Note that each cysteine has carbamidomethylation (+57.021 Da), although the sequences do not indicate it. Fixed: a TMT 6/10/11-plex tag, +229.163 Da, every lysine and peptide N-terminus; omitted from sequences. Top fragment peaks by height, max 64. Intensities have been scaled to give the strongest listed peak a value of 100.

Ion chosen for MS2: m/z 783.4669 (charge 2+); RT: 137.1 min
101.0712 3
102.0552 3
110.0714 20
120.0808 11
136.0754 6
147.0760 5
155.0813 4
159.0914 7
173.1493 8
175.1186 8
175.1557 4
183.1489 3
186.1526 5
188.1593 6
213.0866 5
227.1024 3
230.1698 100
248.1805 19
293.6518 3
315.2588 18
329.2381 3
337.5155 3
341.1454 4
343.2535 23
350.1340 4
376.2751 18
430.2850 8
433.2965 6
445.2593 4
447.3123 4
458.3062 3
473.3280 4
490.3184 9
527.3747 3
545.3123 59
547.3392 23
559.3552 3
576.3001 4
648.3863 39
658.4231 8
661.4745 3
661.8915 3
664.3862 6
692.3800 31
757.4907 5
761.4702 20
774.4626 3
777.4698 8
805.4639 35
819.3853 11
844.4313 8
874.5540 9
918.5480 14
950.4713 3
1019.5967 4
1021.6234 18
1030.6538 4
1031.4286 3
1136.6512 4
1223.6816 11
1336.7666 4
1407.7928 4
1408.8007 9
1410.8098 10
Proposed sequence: LSDFLITGGGK (prob. 99%)
Modified residues: only the fixed ones; Theoretical neutral mass: 1564.9230 Da; Bond coverage: 10 of 10; Protein: Signal-induced proliferation-associated 1-like protein 1 (Sipa1l1, Q8C0T5); Position in protein: 243-253; Organism: Mus musculus; Precursor neutral mass: 1564.919 Da; Residues whose order the peaks leave open: none
Labelled peaks:
- y1, 376.2751
- y2, 433.2965
- y3, 490.3184
- y4, 547.3392
- y5, 648.3863
- y6, 761.4702
- y7, 874.5540
- y8, 1021.6234
- y9, 1136.6512
- y10, 1223.6816
- b1, 343.2535
- b2, 430.2850
- b3, 545.3123
- b4, 692.3800
- b5, 805.4639
- b6, 918.5480
- b7, 1019.5967
- a1, 315.2588
- a4, 664.3862
- a5, 777.4698
- p-H2O++, 774.4626
- SDF internal, 350.1340
- imm. F, 120.0808
- whole tag, 230.1698

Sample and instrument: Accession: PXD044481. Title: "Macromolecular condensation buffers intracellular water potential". Sample from Mus musculus. Proteins were proteolysed with trypsin. Peptides were fragmented with HCD and the spectra were recorded on Q Exactive.